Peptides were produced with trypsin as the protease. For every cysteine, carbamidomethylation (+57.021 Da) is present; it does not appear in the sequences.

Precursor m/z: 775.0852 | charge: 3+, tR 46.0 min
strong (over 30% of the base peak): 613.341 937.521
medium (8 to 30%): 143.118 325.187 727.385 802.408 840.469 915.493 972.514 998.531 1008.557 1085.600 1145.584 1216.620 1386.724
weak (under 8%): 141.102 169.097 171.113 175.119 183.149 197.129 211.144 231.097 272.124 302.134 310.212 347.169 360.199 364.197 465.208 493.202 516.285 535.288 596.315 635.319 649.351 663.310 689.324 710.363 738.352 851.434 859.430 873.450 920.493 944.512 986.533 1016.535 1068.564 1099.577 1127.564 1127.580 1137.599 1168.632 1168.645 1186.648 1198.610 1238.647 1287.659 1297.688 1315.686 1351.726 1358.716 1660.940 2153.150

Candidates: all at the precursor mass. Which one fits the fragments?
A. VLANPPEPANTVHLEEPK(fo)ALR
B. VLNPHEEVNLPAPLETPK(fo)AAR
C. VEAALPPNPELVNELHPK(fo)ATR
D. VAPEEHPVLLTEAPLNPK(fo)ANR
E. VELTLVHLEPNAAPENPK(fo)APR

Choice D, VAPEEHPVLLTEAPLNPK(fo)ANR.

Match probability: 90%
Assigned peaks:
m/z 141.102: int. AP-CO
m/z 143.118: a2
m/z 169.097: int. AP
m/z 171.113: b2
m/z 175.119: y1
m/z 183.149: int. PL-CO
m/z 197.129: int. PV
m/z 211.144: int. PL
m/z 231.097: int. TE
m/z 302.134: int. TEA
m/z 310.212: int. PVL
m/z 325.187: int. PLN
m/z 360.199: y3
m/z 364.197: y6^2+
m/z 493.202: int. PEEH
m/z 516.285: y4
m/z 596.315: y5-NH3
m/z 613.341: y5
m/z 663.310: b6
m/z 689.324: int. PEEHPV
m/z 710.363: y6-NH3
m/z 727.385: y6
m/z 840.469: y7
m/z 859.430: b8
m/z 920.493: y8-NH3
m/z 937.521: y8
m/z 972.514: b9
m/z 1008.557: y9
m/z 1068.564: y19-NH3^2+
m/z 1085.600: b10
m/z 1137.599: y10
m/z 1168.632: b11-H2O
m/z 1186.648: b11
m/z 1238.647: y11
m/z 1297.688: b12-H2O
m/z 1315.686: b12
m/z 1351.726: y12
m/z 1386.724: b13
m/z 1660.940: y15
m/z 2153.150: y19